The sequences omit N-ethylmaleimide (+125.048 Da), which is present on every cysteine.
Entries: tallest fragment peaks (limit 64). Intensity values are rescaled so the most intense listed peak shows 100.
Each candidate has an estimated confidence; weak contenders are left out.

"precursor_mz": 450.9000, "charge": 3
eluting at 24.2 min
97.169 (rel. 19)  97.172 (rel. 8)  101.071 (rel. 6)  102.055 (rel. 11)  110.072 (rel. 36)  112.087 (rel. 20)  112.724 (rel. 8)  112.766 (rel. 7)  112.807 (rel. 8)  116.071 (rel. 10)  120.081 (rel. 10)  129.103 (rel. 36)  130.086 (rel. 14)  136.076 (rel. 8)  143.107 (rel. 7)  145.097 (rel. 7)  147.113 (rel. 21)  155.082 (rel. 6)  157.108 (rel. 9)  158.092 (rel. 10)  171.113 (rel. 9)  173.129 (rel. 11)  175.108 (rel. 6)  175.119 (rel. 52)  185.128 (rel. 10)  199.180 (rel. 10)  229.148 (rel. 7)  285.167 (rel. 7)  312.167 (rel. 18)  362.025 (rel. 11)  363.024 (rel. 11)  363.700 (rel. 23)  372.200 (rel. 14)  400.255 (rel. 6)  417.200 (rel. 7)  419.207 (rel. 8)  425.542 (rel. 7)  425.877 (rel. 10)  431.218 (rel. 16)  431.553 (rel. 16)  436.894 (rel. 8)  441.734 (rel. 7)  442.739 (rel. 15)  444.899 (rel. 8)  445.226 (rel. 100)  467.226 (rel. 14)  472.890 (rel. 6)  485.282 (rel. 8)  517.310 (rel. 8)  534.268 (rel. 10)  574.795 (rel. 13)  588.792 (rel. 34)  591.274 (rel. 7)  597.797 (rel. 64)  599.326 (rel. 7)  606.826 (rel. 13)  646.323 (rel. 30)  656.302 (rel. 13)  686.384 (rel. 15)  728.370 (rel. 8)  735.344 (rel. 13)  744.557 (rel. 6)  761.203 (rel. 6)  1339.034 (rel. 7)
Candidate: RQSINERYER
Match probability: 0.99
Formula: C55H91N21O19; Precursor mass error: -1.4 ppm; Share of listed intensity explained: 45%; Bond coverage: 8 of 9; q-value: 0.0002; Protein: Spectrin alpha chain (alpha-Spec, P13395); Protein positions: 1687-1696; Organism: Drosophila melanogaster; Measured neutral mass: 1349.678 Da
Identified fragments:
97.169 (rel. 19)(none)  97.172 (rel. 8)(none)  101.071 (rel. 6)(Q immonium)  102.055 (rel. 11)(E immonium)  110.072 (rel. 36)(none)  112.087 (rel. 20)(R-17 immonium)  112.724 (rel. 8)(none)  112.766 (rel. 7)(none)  112.807 (rel. 8)(none)  116.071 (rel. 10)(none)  120.081 (rel. 10)(none)  129.103 (rel. 36)(none)  130.086 (rel. 14)(none)  136.076 (rel. 8)(Y immonium)  143.107 (rel. 7)(none)  145.097 (rel. 7)(none)  147.113 (rel. 21)(none)  155.082 (rel. 6)(none)  157.108 (rel. 9)(y1-18)  158.092 (rel. 10)(y1-17)  171.113 (rel. 9)(none)  173.129 (rel. 11)(none)  175.108 (rel. 6)(none)  175.119 (rel. 52)(y1)  185.128 (rel. 10)(none)  199.180 (rel. 10)(none)  229.148 (rel. 7)(none)  285.167 (rel. 7)(b2)  312.167 (rel. 18)(y4^2)  362.025 (rel. 11)(none)  363.024 (rel. 11)(none)  363.700 (rel. 23)(none)  372.200 (rel. 14)(b3)  400.255 (rel. 6)(none)  417.200 (rel. 7)(none)  419.207 (rel. 8)(none)  425.542 (rel. 7)(none)  425.877 (rel. 10)(none)  431.218 (rel. 16)(none)  431.553 (rel. 16)(none)  436.894 (rel. 8)(none)  441.734 (rel. 7)(none)  442.739 (rel. 15)(b7^2)  444.899 (rel. 8)(parent-18^3)  445.226 (rel. 100)(parent-17^3)  467.226 (rel. 14)(y3)  472.890 (rel. 6)(none)  485.282 (rel. 8)(b4)  517.310 (rel. 8)(none)  534.268 (rel. 10)(none)  574.795 (rel. 13)(none)  588.792 (rel. 34)(b9^2)  591.274 (rel. 7)(none)  597.797 (rel. 64)(y9^2)  599.326 (rel. 7)(b5)  606.826 (rel. 13)(none)  646.323 (rel. 30)(none)  656.302 (rel. 13)(none)  686.384 (rel. 15)(none)  728.370 (rel. 8)(b6)  735.344 (rel. 13)(y5-17)  744.557 (rel. 6)(none)  761.203 (rel. 6)(none)  1339.034 (rel. 7)(none)

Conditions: The sample derives from Drosophila melanogaster. Recorded for this sample: strain: S2R+; material: cells; genotype: control knockdown (lacZ dsRNA). The enzyme used for digestion was trypsin. Instrument used: Q Exactive Plus. Fragmentation used: HCD.